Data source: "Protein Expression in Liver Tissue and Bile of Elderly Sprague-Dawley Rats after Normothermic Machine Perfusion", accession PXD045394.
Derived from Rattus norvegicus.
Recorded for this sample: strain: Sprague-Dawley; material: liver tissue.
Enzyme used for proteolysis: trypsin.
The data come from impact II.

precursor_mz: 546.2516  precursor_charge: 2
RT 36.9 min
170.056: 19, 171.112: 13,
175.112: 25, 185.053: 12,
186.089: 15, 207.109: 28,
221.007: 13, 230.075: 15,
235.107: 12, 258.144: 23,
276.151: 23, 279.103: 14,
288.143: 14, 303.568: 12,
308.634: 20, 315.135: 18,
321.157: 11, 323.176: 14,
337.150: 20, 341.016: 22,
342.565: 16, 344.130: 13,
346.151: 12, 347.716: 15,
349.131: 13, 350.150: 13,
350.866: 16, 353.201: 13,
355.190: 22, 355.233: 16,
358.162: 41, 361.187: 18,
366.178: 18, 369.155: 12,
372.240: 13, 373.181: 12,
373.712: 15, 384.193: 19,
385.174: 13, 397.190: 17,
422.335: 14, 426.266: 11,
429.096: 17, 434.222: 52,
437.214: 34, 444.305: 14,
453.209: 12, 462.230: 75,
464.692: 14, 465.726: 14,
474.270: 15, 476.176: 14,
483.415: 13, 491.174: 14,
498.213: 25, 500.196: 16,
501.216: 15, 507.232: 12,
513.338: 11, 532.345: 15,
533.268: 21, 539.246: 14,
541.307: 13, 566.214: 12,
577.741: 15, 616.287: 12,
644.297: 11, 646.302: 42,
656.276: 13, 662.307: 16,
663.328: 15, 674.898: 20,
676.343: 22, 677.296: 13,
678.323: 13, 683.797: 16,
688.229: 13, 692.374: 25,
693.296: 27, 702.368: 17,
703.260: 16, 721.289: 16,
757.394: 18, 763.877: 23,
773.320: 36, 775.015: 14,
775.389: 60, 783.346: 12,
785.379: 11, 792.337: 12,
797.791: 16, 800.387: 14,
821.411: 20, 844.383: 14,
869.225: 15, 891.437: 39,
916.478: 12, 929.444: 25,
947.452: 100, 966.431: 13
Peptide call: GSGDLEAWEK, 0.99
Modifications: none
Elemental formula: C47H70N12O18
Monoisotopic mass: 1090.4931 Da
Error: -4.1 ppm
Explained intensity: 12%
Cleavages seen: 5 of 9
From protein: Cytosol aminopeptidase (Lap3, Q68FS4)
Location: 179-188
Taxon: Rattus norvegicus
Observed mass: 1090.489 Da
Order not shown by the fragments: G1-D4, E9-K10
Peak identities: 258.144 (y2-H2O), 276.151 (y2), 462.230 (y3), 533.268 (y4), 644.297 (y5-H2O), 662.307 (y5), 775.389 (y6)